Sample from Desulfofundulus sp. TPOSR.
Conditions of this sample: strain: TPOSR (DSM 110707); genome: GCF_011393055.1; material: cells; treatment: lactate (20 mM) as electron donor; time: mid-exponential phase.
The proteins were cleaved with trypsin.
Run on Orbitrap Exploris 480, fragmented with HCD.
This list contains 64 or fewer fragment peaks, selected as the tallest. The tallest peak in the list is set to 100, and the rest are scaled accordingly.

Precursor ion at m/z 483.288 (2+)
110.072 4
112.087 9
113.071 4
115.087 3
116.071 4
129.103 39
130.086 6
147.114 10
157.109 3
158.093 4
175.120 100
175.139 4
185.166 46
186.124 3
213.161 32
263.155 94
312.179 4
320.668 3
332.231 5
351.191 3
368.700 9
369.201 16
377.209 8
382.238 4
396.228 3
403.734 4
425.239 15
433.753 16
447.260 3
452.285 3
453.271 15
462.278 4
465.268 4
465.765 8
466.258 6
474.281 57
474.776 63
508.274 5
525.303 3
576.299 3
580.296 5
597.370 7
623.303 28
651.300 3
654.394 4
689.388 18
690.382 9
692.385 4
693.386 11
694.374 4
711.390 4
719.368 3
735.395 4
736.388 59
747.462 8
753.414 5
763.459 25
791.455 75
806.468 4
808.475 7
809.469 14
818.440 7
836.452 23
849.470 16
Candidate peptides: {"VLIDRGHR": "very strong"}
Elemental formula: C41H72N16O11; Calculated monoisotopic mass: 964.5566 Da; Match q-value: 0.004; Order not shown by the fragments: none
Annotation:
110.072 4 H immonium
112.087 9 R-NH3 immonium
113.071 4 ?
115.087 3 ?
116.071 4 ?
129.103 39 ?
130.086 6 ?
147.114 10 ?
157.109 3 y1-H2O+
158.093 4 y1-NH3+
175.120 100 y1+
175.139 4 ?
185.166 46 a2+
186.124 3 ?
213.161 32 b2+
263.155 94 y4++
312.179 4 y2+
320.668 3 y5++
332.231 5 ?
351.191 3 y3-H2O+
368.700 9 y6-NH3++
369.201 16 y3+
377.209 8 y6++
382.238 4 ?
396.228 3 b7++
403.734 4 ?
425.239 15 y7-NH3++
433.753 16 y7++
447.260 3 ?
452.285 3 ?
453.271 15 ?
462.278 4 ?
465.268 4 ?
465.765 8 ?
466.258 6 ?
474.281 57 parent-H2O++
474.776 63 parent-NH3++
508.274 5 y4-NH3+
525.303 3 y4+
576.299 3 ?
580.296 5 ?
597.370 7 b5+
623.303 28 y5-NH3+
651.300 3 ?
654.394 4 b6+
689.388 18 ?
690.382 9 ?
692.385 4 ?
693.386 11 ?
694.374 4 ?
711.390 4 ?
719.368 3 ?
735.395 4 ?
736.388 59 y6-NH3+
747.462 8 ?
753.414 5 y6+
763.459 25 a7+
791.455 75 b7+
806.468 4 ?
808.475 7 ?
809.469 14 ?
818.440 7 ?
836.452 23 ?
849.470 16 y7-NH3+